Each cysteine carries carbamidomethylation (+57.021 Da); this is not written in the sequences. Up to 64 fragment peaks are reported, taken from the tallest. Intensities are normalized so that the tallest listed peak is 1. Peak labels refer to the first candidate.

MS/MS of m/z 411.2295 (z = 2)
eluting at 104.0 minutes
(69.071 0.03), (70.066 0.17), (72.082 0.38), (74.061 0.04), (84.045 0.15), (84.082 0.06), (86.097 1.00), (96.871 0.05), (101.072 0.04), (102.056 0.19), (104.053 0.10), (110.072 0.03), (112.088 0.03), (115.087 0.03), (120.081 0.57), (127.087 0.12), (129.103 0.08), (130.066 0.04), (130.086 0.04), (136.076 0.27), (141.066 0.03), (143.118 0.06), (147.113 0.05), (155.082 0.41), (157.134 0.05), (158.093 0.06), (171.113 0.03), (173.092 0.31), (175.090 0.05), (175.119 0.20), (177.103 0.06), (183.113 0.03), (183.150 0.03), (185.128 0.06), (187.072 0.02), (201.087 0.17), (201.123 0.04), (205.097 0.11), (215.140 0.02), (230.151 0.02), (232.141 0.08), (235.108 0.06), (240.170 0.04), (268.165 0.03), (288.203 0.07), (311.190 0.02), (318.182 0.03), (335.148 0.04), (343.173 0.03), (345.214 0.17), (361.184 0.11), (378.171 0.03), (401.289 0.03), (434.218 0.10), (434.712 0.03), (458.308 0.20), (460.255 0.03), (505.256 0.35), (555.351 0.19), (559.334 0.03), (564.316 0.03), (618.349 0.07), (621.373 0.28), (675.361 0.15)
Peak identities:
y1 175.119
y2 288.203
y3 401.289
y4 458.308
y5 621.373
y5^2 311.190
b2 201.087
y1-NH3 158.093
a2 173.092
immonium E-H2O 84.045
immonium L/I 86.097
immonium E 102.056
immonium R-NH3 112.088
immonium Y 136.076
Rank 1: AEYGLLR [85%]
Calculated monoisotopic mass: 820.4443 Da
Explained intensity: 40%
Bond coverage: 5 of 6
Looks chimeric with: FGIAVCR/2 at m/z 411.72, with b2 205.097, b3 318.182, y2 335.148, y3 434.218, y4 505.256, y6 675.361

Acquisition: Sample details: organism: Synechococcus; treatment: cyanophage infection. Proteins were subjected to digestion with trypsin. Spectra were acquired by HCD fragmentation; the instrument was Q Exactive.